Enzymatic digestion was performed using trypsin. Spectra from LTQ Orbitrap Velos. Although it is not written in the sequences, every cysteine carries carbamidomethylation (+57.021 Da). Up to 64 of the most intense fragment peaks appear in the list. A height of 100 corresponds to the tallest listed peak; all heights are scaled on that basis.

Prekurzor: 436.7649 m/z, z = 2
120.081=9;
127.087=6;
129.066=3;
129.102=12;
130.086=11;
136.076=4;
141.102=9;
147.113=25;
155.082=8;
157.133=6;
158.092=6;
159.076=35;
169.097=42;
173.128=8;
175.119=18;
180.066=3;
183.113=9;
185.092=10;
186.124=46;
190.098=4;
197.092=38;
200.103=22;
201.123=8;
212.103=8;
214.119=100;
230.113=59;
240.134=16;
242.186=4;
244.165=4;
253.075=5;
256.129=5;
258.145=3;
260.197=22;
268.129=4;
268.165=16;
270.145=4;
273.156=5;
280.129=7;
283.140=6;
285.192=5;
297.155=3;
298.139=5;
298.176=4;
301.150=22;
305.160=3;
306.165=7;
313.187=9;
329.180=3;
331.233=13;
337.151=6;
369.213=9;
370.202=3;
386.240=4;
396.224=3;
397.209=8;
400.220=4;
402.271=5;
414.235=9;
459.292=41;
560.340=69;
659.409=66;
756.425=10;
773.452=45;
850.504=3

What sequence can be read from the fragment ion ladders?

The precursor sits at m/z 436.7649 with charge 2+, so the neutral mass is 871.515 Da.

The y series is read from the C-terminus and starts from water plus a proton (19.018):
y1 147.113: +128.095 = K
y2 260.197: +113.084 = L/I
y3 331.233: +71.036 = A
y4 402.271: +71.038 = A
y5 459.292: +57.021 = G
y6 560.340: +101.048 = T
y7 659.409: +99.069 = V
y8 773.452: +114.043 = N
Beyond the last y ion, up to the whole peptide (MH+): 99.07 = V

The b series goes from the N-terminus, and its starting value is a proton (1.007):
b2 214.119: +213.112 = perhaps G + R, or N + V (order unknown)
b3 313.187: +99.068 = V
b4 414.235: +101.048 = T

VNVTGAALK matches; calculated mass 871.513 Da. The mass differences alone cannot distinguish L from I.

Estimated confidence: confident, 99%
Assigned peaks:
internal-GA	129.07
y1-H2O	129.10
y1-NH3	130.09
y1	147.11
internal-TG	159.08
internal-VT-CO	173.13
internal-VT-H2O	183.11
a2	186.12
b2-NH3	197.09
internal-GAA	200.10
internal-VT	201.12
internal-TGA-H2O	212.10
b2	214.12
internal-TGA	230.11
internal-VTG-H2O	240.13
y2-H2O	242.19
internal-VTG	258.15
y2	260.20
a3	285.19
internal-TGAA	301.15
b3	313.19
internal-VTGA	329.18
y3	331.23
a4	386.24
b4-H2O	396.22
b4-NH3	397.21
y4	402.27
b4	414.24
y5	459.29
y6	560.34
y7	659.41
y8-NH3	756.43
y8	773.45